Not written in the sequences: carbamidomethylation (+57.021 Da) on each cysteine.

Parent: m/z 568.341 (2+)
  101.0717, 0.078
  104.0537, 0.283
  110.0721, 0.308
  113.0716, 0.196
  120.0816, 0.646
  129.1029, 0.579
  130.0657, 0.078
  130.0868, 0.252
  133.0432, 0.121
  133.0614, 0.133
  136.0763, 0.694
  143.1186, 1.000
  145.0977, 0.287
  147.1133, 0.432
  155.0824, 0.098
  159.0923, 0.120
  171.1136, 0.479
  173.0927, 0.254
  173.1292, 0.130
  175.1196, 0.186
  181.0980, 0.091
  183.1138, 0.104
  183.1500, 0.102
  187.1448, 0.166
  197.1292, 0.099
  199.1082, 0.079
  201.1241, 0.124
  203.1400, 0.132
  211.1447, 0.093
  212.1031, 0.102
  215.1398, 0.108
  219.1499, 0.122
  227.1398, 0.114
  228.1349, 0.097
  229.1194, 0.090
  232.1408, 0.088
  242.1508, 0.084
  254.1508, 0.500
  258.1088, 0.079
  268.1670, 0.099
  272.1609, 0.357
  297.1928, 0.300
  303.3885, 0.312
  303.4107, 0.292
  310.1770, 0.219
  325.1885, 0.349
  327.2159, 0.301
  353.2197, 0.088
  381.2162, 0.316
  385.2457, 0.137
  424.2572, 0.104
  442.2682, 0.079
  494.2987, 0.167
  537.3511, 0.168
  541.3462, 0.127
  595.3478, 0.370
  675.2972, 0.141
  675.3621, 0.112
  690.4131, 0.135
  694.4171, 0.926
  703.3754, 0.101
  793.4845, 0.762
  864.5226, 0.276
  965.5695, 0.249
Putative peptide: GLTAVVTIAYK, 99%
Chemical formula: C53H90N12O15; Backbone bonds with an ion: 9 of 10; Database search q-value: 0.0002; From protein: Cyclope, isoform A (cype, Q9VMS1); Protein's organism: Drosophila melanogaster; Precursor neutral mass: 1134.667 Da; Cleavage: one end was not made by the enzyme
Fragment annotation:
ion	m/z
y(1)+	147.11
y(2)+	310.18
y(3)+	381.22
y(4)+	494.30
y(5)+	595.35
y(6)+	694.42
y(7)+	793.48
y(8)+	864.52
y(9)+	965.57
b(2)+	171.11
b(3)+	272.16
b(5)+	442.27
y(1)-H2O+	129.10
y(1)-NH3+	130.09
b(3)-H2O+	254.15
b(4)-H2O+	325.19
b(5)-H2O+	424.26
a(2)+	143.12
internal TA-CO	145.10
internal TA-H2O	155.08
internal TA	173.09
internal VT-CO	173.13
internal VT-H2O	183.11
internal LT-CO	187.14
internal LT-H2O	197.13
internal VT	201.12
internal LT	215.14
internal LTAV	385.25
imm(Y)	136.08

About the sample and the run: Taxonomy: Drosophila melanogaster. Enzymatic digestion was performed using trypsin. Fragmentation: HCD.